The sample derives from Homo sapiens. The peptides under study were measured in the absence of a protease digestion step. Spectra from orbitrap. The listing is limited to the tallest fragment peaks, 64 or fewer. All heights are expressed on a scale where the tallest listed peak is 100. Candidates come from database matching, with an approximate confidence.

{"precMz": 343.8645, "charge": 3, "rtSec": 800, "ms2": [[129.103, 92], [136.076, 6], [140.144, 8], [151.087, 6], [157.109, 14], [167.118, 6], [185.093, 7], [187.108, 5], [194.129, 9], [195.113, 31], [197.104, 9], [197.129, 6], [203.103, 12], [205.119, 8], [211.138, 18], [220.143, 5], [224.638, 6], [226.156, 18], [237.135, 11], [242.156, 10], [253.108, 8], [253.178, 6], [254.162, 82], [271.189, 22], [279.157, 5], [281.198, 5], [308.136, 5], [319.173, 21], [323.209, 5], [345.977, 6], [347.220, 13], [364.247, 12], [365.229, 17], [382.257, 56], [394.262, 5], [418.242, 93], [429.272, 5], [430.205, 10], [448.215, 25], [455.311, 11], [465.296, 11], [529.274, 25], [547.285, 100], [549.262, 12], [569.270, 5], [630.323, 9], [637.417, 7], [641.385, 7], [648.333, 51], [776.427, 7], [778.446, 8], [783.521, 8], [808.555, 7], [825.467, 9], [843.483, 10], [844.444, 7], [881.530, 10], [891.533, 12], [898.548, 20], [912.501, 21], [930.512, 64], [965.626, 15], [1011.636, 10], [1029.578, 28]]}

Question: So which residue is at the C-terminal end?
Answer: V, valine.

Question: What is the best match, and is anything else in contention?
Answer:
1. RPKTEGRSV	very high, 99%

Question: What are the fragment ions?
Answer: 205.12 y2, 418.24 y4, 547.29 y5, 648.33 y6, 776.43 y7, 254.16 b2, 382.26 b3, 242.16 b4(2+), 825.47 b7, 912.50 b8, 187.11 y2-H2O, 529.27 y5-H2O, 630.32 y6-H2O, 237.14 b2-NH3, 364.25 b3-H2O, 365.23 b3-NH3, 465.30 b4-H2O, 1029.58 parent, 226.16 int. PK, 430.21 int. EGRS

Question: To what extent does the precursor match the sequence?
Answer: The calculated value is m/z 343.8648, and the resulting error is -1.0 ppm.